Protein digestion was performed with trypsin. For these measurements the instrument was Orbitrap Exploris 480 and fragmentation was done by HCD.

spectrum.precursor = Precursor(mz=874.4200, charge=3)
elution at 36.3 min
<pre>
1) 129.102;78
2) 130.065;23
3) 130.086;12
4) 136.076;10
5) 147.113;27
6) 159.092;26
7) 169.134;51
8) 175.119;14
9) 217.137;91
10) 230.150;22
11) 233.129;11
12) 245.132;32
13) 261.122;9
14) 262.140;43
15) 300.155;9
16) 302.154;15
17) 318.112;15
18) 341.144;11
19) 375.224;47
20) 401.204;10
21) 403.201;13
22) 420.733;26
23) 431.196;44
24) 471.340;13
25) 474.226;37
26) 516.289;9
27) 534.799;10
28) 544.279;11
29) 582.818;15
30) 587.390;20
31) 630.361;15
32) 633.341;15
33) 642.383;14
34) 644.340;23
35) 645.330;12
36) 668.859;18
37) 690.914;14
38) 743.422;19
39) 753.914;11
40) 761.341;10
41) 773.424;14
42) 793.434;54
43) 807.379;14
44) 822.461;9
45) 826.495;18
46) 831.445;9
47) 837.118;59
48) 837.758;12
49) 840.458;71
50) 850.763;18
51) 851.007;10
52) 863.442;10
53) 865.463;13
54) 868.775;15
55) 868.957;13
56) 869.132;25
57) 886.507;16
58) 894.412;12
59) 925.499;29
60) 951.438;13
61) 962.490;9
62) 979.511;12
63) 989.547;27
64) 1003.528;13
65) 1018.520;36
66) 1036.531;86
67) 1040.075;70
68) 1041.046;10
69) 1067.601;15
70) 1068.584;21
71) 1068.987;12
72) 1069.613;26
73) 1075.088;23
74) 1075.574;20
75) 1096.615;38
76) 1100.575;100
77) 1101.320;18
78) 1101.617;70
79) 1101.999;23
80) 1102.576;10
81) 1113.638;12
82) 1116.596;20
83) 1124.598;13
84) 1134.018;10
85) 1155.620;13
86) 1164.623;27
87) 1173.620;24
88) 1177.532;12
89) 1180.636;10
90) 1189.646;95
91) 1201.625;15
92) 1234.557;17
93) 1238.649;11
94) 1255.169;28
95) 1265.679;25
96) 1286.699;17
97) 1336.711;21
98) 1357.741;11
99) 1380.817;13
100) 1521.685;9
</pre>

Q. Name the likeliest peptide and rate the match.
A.
1. QMRDYLSGPEGWTPYPVGIPSDR (confidence 99%)

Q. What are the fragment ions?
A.
- imm. Y, 136.076
- imm. W, 159.092
- y1, 175.119
- y8 2+, 420.733
- y4, 474.226
- y6, 644.340
- b13 2+, 761.341
- b6, 807.379
- y8, 840.458
- b7, 894.412
- b8, 951.438
- y9, 1003.528
- y10, 1100.575
- b10, 1177.532
- y11, 1201.625
- b11, 1234.557
- b13, 1521.685
Likely interfering peptide: IMGEITKITEGIATKGNYDLVLDK/3 at m/z 874.81, with y1 147.113, b2 245.132, y2 262.140, b3 302.154, y3 375.224, b4 431.196, b5 544.279, b6 645.330, b7 773.424, y7 865.463, b8 886.507, y8 979.511, y9 1036.531, b10 1116.596, y10 1164.623, b11 1173.620, y11 1265.679, b12 1286.699, y12 1336.711, b13 1357.741